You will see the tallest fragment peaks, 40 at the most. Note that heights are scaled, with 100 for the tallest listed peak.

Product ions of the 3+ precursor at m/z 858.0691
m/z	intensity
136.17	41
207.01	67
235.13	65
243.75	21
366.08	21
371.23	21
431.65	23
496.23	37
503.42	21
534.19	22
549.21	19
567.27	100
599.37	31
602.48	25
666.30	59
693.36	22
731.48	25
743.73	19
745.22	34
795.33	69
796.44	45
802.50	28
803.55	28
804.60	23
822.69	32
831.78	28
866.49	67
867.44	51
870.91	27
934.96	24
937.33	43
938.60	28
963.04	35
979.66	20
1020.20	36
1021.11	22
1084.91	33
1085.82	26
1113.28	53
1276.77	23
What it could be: {"YALGEGIEKEEGPDFAAEVASM(ox)SR": 0.99}
Mods: oxidation on M22
Formula: C110H170N28O41S
Share of listed intensity explained: 57%
Source protein: Elongation factor Ts (tsf, A9W4G4)
Location: 283-306
Taxon: Methylorubrum extorquens
Measured neutral mass: 2571.185 Da
Order taken from the database: Y1-A2, G6-I7, E8-D14, S21-R24
Annotated peaks: 136.17 (imm(Y)), 207.01 (a2), 235.13 (b2), 496.23 (y4), 534.19 (b5), 549.21 (y5-H2O), 567.27 (y5), 666.30 (y6), 745.22 (b14++), 795.33 (y7), 796.44 (y7 isotope), 866.49 (y8), 934.96 (y17++), 937.33 (y9), 1020.20 (y19++), 1084.91 (y20++), 1113.28 (y21++)

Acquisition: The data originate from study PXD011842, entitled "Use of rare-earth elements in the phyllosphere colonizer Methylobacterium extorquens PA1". The sample derives from Methylorubrum extorquens PA1. The sample: strain: PA1; material: bacterial cells. Proteins were cut into peptides with trypsin. MS/MS on Orbitrap Fusion, fragmentation by HCD. Expect fragment mass errors of up to 0.5 m/z.